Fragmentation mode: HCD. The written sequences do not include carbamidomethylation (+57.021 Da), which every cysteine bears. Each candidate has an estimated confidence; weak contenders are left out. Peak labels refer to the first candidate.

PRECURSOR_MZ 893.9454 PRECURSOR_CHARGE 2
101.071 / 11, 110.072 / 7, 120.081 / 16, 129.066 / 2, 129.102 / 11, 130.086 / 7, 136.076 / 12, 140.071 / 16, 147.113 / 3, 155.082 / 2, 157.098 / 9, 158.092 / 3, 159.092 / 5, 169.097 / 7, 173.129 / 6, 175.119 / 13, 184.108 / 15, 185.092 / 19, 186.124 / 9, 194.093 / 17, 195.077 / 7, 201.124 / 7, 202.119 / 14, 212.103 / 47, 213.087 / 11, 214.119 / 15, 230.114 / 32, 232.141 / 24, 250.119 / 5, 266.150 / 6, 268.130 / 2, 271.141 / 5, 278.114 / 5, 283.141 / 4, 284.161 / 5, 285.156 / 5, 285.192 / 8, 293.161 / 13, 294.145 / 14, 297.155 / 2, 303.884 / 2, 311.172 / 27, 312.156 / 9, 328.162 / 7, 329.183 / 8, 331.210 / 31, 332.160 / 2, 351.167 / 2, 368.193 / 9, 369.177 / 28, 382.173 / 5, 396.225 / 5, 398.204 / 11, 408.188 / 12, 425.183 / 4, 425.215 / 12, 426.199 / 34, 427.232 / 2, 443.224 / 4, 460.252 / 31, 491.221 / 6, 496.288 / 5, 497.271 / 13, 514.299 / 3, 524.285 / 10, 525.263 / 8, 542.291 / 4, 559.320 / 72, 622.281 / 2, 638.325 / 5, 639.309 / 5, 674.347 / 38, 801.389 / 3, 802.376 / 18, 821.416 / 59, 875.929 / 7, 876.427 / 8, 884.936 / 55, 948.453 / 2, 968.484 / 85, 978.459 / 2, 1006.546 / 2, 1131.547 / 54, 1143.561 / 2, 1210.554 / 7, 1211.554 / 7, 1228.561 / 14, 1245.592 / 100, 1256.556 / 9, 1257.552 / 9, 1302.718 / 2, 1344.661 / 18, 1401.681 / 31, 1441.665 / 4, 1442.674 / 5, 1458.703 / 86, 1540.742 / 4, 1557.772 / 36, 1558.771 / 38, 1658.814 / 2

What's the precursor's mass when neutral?
Neutral mass: 1785.876 Da; formula: (m/z − 1.00728) × 2.

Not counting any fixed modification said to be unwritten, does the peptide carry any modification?
Modifications to report: none.

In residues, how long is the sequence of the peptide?
16 residues in total.

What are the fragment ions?
175.12 is y1 +R | 232.14 is y2 +G | 331.21 is y3 +V | 460.25 is y4 +E | 559.32 is y5 +V | 674.35 is y6 +D | 821.42 is y7 +F | 968.48 is y8 +F | 1131.55 is y9 +Y | 1245.59 is y10 +N | 1344.66 is y11 +V | 1401.68 is y12 +G | 1458.70 is y13 +G | 1557.77 is y14 +V | 1658.81 is y15 +T | 230.11 is b2 +QT | 329.18 is b3 +V | 443.22 is b5 +GG | 542.29 is b6 +V | 1228.56 is b11 | 158.09 is y1-NH3 | 1441.67 is y13-NH3 | 1540.74 is y14-NH3 | 212.10 is b2-H2O | 213.09 is b2-NH3 | 311.17 is b3-H2O | 312.16 is b3-NH3 | 368.19 is b4-H2O | 369.18 is b4-NH3 | 425.22 is b5-H2O | 426.20 is b5-NH3 | 524.29 is b6-H2O | 525.26 is b6-NH3 | 638.33 is b7-H2O | 639.31 is b7-NH3 | 801.39 is b8-H2O | 802.38 is b8-NH3 | 948.45 is b9-H2O | 1210.55 is b11-H2O | 101.07 is a1 | 202.12 is a2 | 514.30 is a6 | 884.94 is p-H2O(2+) | 129.10 is internal-VG-CO | 157.10 is internal-VG | 173.13 is internal-TV-CO | 186.12 is internal-VN-CO | 201.12 is internal-TV | 214.12 is internal-VN | 250.12 is internal-NY-CO | 271.14 is internal-GVN | 278.11 is internal-NY | 328.16 is internal-GGVN | 425.18 is internal-NYF | 120.08 is immonium F | 136.08 is immonium Y | 1211.55 is b11-H2O+i | 1442.67 is y13-NH3+i | 1558.77 is y14+i

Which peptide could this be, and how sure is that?
QTVGGVNYFFDVEVGR [very high]

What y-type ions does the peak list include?
y1, y2, y3, y4, y5, y6, y7, y8, y9, y10, y11, y12, y13, y14 and y15.

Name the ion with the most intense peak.
m/z 1245.592 corresponds to y10, i.e. the last 10 residues (NYFFDVEVGR), charge 1+.

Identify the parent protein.
Cystatin-SN (CST1, P01037), residues 76 to 91.